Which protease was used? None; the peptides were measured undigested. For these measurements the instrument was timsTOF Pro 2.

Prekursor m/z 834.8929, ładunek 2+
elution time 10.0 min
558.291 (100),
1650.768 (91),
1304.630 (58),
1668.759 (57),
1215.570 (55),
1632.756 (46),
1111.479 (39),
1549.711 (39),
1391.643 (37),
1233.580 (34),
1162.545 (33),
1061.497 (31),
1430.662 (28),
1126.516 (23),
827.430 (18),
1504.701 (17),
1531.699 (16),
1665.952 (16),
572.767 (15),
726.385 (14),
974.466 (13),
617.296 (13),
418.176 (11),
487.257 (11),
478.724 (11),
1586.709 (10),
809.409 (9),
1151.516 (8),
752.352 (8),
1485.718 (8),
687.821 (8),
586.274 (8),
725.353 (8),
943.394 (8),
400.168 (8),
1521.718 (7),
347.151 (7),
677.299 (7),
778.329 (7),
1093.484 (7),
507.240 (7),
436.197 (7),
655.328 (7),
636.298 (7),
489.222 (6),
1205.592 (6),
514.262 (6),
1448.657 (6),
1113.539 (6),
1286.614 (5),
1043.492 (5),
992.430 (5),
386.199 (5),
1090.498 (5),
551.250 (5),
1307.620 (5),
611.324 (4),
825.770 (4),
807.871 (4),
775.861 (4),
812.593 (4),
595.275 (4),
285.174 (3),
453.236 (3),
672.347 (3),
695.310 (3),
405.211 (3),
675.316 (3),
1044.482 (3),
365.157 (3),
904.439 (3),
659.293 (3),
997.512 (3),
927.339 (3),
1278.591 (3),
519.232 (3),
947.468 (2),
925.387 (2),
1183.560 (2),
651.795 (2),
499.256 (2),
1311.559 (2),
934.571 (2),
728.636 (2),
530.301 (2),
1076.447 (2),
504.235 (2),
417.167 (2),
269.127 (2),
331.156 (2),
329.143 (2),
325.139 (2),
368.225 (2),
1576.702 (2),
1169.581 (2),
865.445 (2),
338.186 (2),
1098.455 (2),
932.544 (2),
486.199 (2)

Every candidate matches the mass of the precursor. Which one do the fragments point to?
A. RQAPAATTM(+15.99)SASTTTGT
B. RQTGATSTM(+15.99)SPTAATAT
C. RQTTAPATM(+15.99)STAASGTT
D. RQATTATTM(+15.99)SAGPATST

Choice C (RQTTAPATM(+15.99)STAASGTT).

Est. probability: 0.99
Ion assignments:
365.157,y4
436.197,y5
507.240,y6
695.310,y8
943.394,y10
1111.479,y12
487.257,b4
558.291,b5
655.328,b6
726.385,b7
827.430,b8
974.466,b9
1061.497,b10
1162.545,b11
1233.580,b12
617.296,b12^2+
1304.630,b13
1391.643,b14
1448.657,b15
1549.711,b16
347.151,y4-H2O
489.222,y6-H2O
677.299,y8-H2O
925.387,y10-H2O
1093.484,y12-H2O
809.409,b8-H2O
405.211,b8-H2O^2+
478.724,b9-H2O^2+
1043.492,b10-H2O
1044.482,b10-NH3
572.767,b11-H2O^2+
1169.581,b12-CH4SO
1215.570,b12-H2O
1286.614,b13-H2O
687.821,b14-NH3^2+
1430.662,b15-H2O
1485.718,b16-CH4SO
1531.699,b16-H2O
530.301,a5
1205.592,a12
1521.718,a16
1668.759,precursor
331.156,QTT internal